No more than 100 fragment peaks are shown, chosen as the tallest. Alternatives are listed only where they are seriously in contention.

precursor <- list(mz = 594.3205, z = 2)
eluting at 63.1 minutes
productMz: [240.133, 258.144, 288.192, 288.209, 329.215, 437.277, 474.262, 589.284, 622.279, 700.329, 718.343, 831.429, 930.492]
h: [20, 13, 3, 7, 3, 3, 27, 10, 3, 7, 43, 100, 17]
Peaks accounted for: 240.133 is b(3)-H2O; 258.144 is b(3); 288.209 is y(2); 474.262 is y(4); 589.284 is y(5); 700.329 is y(6)-H2O; 718.343 is y(6); 831.429 is y(7); 930.492 is y(8)
Putative peptide: GSLVLEDGELR
Estimated confidence: 99%
Could also be: none in contention
Calculated monoisotopic mass: 1186.6194 Da
Backbone bonds with an ion: 6 of 10
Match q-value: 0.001
Protein: NAD(P) transhydrogenase, mitochondrial (CHLRE_01g054500v5, A8JCP5)
Neutral mass: 1186.626 Da

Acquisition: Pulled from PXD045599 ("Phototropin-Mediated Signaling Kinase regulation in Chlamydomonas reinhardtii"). Source organism: Chlamydomonas reinhardtii. Protein cleavage by trypsin. For these measurements the instrument was TripleTOF 5600.